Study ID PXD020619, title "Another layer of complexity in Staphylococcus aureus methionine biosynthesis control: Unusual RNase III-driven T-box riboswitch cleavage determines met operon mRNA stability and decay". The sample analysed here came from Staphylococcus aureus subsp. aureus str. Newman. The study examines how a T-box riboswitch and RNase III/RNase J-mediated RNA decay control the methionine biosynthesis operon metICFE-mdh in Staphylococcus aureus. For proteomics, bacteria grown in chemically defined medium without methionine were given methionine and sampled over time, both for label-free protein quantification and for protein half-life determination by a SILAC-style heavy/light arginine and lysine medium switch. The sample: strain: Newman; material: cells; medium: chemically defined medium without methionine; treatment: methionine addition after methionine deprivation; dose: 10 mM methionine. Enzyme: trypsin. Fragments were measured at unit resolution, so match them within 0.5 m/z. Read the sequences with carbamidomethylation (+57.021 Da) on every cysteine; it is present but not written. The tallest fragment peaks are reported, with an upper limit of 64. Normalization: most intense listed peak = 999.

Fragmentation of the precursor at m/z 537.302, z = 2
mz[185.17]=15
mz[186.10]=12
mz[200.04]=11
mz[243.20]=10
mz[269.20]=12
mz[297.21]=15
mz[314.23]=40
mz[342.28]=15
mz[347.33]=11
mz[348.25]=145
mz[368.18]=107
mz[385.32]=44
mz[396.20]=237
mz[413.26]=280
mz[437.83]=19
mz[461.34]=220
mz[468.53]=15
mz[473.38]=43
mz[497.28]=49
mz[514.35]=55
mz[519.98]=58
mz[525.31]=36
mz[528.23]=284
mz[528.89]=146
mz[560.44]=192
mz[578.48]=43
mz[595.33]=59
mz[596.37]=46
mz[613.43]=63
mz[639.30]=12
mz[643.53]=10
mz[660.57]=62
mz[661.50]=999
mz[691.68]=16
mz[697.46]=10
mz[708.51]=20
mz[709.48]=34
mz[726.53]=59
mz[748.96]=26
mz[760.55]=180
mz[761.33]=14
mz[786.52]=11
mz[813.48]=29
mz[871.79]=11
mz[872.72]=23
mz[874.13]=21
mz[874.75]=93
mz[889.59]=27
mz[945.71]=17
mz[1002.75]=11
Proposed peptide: AGANVTVLYR[+10.0083] 99%
PTMs: a heavy SILAC label on R10; Theoretical neutral mass: 1072.5905 Da; Explained intensity: 79%; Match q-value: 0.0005; Protein: Pyridine nucleotide-disulphide oxidoreductase (NWMN_1388, A0A0H3K8L5); Location: 178-187; Organism: Staphylococcus aureus; Precursor neutral mass: 1072.589 Da; Order taken from the database: A1-G2
Ions assigned: {"y1": 185.17, "b4": 314.23, "y2": 348.25, "a5": 385.32, "b5-NH3": 396.20, "b5": 413.26, "y3": 461.34, "y8 2+": 473.38, "b6-NH3": 497.28, "b6": 514.35, "precursor-H2O 2+": 528.23, "y4": 560.44, "b7-H2O": 595.33, "b7": 613.43, "y5": 661.50, "b8-NH3": 709.48, "b8": 726.53, "y6": 760.55, "y7": 874.75, "b9": 889.59}